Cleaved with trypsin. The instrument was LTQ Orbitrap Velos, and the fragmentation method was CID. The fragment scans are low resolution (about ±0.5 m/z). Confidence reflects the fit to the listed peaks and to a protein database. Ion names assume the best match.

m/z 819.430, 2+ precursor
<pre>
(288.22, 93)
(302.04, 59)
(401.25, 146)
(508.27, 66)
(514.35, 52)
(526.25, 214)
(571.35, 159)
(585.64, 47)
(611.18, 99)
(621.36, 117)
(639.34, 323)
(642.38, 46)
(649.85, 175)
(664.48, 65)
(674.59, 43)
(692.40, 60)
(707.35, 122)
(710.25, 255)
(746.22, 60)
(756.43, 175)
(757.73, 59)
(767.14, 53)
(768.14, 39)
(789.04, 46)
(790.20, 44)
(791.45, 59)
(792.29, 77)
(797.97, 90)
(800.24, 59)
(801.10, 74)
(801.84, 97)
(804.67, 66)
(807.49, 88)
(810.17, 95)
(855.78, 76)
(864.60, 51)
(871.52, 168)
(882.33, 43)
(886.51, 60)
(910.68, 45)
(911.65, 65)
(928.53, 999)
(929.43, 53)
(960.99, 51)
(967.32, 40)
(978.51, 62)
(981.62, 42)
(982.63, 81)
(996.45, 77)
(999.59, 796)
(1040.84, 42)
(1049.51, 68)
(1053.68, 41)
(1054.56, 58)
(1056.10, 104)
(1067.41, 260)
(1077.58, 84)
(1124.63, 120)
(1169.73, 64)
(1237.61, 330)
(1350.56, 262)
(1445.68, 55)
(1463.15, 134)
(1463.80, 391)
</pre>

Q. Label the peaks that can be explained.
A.
m/z 928.53: y9
m/z 999.59: y10
m/z 1463.80: b15
m/z 1237.61: b13
m/z 639.34: b6
m/z 1350.56: b14
m/z 1067.41: b11
m/z 710.25: b7
m/z 526.25: b5
m/z 649.85: y13++
m/z 756.43: y7
m/z 871.52: y8
m/z 571.35: y5
m/z 401.25: y3
m/z 707.35: y14++
m/z 1124.63: b12
m/z 621.36: b6-H2O
m/z 611.18: a6
m/z 288.22: y2
m/z 982.63: y10-NH3
m/z 996.45: b10
m/z 1049.51: b11-H2O
m/z 508.27: b5-H2O
m/z 1169.73: y12
m/z 978.51: b10-H2O
m/z 692.40: b7-H2O
m/z 1445.68: b15-H2O
m/z 929.43: y9 isotope
m/z 514.35: y4
m/z 642.38: y6
m/z 882.33: b9
m/z 981.62: y10-H2O

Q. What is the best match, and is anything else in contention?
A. [Gln->pyro-Glu]-QLDEGLAGDNAGLLLR, probability 99%

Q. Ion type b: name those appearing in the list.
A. b5, b6, b7, b9, b10, b11, b12, b13, b14 and b15.

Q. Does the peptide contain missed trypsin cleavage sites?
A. It has none.

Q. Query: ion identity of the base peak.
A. m/z 928.53 is assigned as y9, that is, the last 9 residues (GDNAGLLLR), charge 1+.